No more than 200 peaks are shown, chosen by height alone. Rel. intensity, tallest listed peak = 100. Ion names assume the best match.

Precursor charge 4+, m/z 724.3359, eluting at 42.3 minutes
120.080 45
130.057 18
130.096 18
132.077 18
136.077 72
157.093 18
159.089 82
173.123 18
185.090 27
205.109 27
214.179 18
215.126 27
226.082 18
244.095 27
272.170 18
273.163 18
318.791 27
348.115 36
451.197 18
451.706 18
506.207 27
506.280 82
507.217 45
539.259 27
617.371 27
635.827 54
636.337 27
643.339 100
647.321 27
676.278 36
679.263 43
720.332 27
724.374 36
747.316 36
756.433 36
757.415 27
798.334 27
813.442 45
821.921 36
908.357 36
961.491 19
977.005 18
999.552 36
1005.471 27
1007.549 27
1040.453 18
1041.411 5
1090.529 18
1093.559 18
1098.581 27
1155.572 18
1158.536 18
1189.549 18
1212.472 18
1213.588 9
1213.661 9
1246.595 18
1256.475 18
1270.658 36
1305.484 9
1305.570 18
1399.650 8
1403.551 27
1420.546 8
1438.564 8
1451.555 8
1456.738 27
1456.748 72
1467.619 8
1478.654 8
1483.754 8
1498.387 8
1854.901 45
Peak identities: {"136.077": "Imm-Y", "159.089": "Imm-W", "272.170": "y2", "348.115": "b3", "451.197": "int(WYT)", "506.280": "y4", "507.217": "int(YTQN)", "635.827": "y12 2+", "643.339": "y5", "679.263": "b5-H2O", "756.433": "y6", "821.921": "y14 2+", "908.357": "b7-H2O", "999.552": "y9", "1090.529": "y19-H2O 2+", "1213.661": "y11", "1270.658": "y12", "1420.546": "b11-H2O", "1438.564": "b11", "1456.748": "y13", "1854.901": "y16"}
Likeliest peptide: TMDWYTQNPDWWGDVTAALHPHPR (prob. 0.90)
Mods: none; Formula: C132H180N36O37S; Mass error: +3.9 ppm; Cleavages seen: 11 of 23; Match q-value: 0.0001; Protein: UDP-4-keto-6-deoxy-D-glucose 3,5-epimerase/UDP-4-keto-L-rhamnose 4-keto-reductase (CEY00_Acc22397, A0A2R6Q2E2); Organism: Actinidia chinensis; Precursor neutral mass: 2893.314 Da

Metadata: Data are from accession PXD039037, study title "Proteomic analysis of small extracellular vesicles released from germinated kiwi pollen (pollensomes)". The biological material was derived from Actinidia chinensis. Recorded for this sample: material: extracellular vesicles from pollen; treatment: germinated pollen; medium: germination medium (10% sucrose, boric acid, calcium nitrate). Peptides were produced with trypsin as the protease. Acquisition was done on TripleTOF 6600.